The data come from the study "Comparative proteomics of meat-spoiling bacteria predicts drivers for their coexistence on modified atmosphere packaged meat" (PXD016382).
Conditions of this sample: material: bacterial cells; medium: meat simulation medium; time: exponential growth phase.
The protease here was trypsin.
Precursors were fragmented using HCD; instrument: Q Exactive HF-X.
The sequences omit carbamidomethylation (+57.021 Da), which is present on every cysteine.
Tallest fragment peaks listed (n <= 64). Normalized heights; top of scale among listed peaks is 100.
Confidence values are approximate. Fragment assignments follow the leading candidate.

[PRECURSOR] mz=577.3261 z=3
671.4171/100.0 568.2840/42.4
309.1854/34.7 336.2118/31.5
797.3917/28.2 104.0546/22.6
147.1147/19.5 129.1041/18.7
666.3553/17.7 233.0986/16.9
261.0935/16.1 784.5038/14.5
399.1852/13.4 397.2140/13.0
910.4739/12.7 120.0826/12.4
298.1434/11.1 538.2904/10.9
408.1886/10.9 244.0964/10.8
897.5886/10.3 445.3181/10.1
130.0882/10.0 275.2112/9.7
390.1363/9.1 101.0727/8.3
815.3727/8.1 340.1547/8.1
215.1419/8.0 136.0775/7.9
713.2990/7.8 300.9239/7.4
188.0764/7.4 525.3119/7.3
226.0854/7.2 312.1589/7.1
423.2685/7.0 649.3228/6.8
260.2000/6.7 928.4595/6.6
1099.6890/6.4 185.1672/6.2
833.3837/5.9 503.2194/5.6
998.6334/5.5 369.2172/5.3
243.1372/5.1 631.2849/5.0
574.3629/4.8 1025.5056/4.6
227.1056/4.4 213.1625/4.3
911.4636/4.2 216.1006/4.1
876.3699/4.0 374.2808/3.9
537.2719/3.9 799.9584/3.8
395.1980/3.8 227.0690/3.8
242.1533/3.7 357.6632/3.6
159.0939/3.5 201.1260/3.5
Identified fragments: y1+ (147.11) | y2+ (275.21) | y3+ (374.28) | y4+ (445.32) | y5+ (574.36) | y6+ (671.42) | y6++ (336.21) | y7+ (784.50) | y8+ (897.59) | y9+ (998.63) | y10+ (1099.69) | y14++ (799.96) | b2+ (261.09) | b3+ (390.14) | b4+ (503.22) | b5+ (631.28) | b7+ (833.38) | y1-H2O+ (129.10) | y1-NH3+ (130.09) | b7-H2O+ (815.37) | b8-H2O+ (928.46) | a2+ (233.10) | internal TL (215.14) | internal PE (227.11) | internal LQ (242.15) | internal EL (243.14) | internal PEA (298.14) | internal PEAV (397.21) | internal PEAVK (525.31) | Imm-Q (101.07) | Imm-M (104.05)
Top candidate: MEELQTTLIPEAVKK
Certainty: 99%
Other possibilities: n/a
Molecular formula: C76H132N18O25S; Precursor mass error: +13.5 ppm; Cleavages seen: 14 of 14; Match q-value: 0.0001; Source protein: Toxic anion resistance protein (RAK27_16020, A0AAW9JZT9); Protein's organism: Carnobacterium maltaromaticum; Residues whose order the peaks leave open: none
Another precursor seems to contribute: QDIMQDYLK/2 at m/z 577.29, with b2+ (244.10) | y2+ (260.20) | y3+ (423.27) | y4+ (538.29) | y5+ (666.36) | y6+ (797.39) | y8+ (1025.51)